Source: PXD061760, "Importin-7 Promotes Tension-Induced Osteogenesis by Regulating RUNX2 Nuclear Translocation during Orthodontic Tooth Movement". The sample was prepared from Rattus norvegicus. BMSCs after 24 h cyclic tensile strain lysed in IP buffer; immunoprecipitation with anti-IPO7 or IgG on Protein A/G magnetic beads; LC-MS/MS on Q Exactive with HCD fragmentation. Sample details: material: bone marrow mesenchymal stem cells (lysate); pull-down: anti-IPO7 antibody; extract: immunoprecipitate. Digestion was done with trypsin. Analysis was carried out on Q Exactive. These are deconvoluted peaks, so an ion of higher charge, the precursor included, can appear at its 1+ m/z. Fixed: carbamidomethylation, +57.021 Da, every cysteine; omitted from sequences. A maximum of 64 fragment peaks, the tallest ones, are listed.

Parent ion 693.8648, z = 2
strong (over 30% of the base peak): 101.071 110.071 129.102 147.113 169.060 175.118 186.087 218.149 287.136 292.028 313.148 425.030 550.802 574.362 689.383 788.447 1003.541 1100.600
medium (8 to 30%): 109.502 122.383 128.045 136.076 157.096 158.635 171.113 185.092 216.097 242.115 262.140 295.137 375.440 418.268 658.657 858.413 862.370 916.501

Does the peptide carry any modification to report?
Yes, deamidation on N8.

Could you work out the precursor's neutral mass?
1385.715 Da, from (m/z − 1.00728) × 2.

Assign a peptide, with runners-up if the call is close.
- ANTPSQVN[+0.9840]GVTVAK, probability 0.99

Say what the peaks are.
147.113 is y1 | 218.149 is y2 | 418.268 is y4 | 574.362 is y6 | 689.383 is y7 | 788.447 is y8 | 916.501 is y9 | 1003.541 is y10 | 1100.600 is y11 | 550.802 is y11++ | 186.087 is b2 | 287.136 is b3 | 129.102 is y1-H2O | 169.060 is b2-NH3 | 157.096 is int. GV | 171.113 is int. VA | 185.092 is int. PS | 216.097 is int. NT | 295.137 is int. NTP-H2O | 313.148 is int. NTP | 101.071 is imm(Q)

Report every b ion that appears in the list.
b2 and b3.

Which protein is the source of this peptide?
Myb-binding protein 1A (Mybbp1a, O35821), residues 1232 to 1245.

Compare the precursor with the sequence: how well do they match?
Theory gives m/z 693.8648; the error is then 0.0 ppm.